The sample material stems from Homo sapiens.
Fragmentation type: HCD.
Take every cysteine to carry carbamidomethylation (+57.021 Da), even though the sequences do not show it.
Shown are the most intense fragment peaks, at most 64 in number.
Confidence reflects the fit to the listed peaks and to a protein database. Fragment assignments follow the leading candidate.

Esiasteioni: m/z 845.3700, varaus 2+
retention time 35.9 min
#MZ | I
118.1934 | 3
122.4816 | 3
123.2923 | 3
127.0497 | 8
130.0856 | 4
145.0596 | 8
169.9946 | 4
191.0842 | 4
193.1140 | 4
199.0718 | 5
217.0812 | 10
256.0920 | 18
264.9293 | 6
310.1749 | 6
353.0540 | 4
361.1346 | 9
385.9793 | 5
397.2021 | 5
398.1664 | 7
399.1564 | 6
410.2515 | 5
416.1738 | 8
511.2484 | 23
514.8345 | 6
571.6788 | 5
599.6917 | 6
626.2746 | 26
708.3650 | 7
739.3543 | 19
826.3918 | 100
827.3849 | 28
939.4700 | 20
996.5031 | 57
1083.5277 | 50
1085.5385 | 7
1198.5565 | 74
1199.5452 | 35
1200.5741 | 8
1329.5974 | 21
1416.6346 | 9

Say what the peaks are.
* 127.0497 = b2-H2O+
* 130.0856 = y1-NH3+
* 145.0596 = b2+
* 199.0718 = SE-H2O internal
* 217.0812 = SE internal
* 256.0920 = b3-H2O+
* 310.1749 = y2+
* 361.1346 = b4+
* 397.2021 = y3+
* 511.2484 = y4+
* 626.2746 = y5+
* 739.3543 = y6+
* 826.3918 = y7+
* 939.4700 = y8+
* 996.5031 = y9+
* 1083.5277 = y10+
* 1198.5565 = y11+
* 1329.5974 = y12+
* 1416.6346 = y13+

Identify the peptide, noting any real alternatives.
GSESMDSGISLDNSYK
Chance of being right: 99%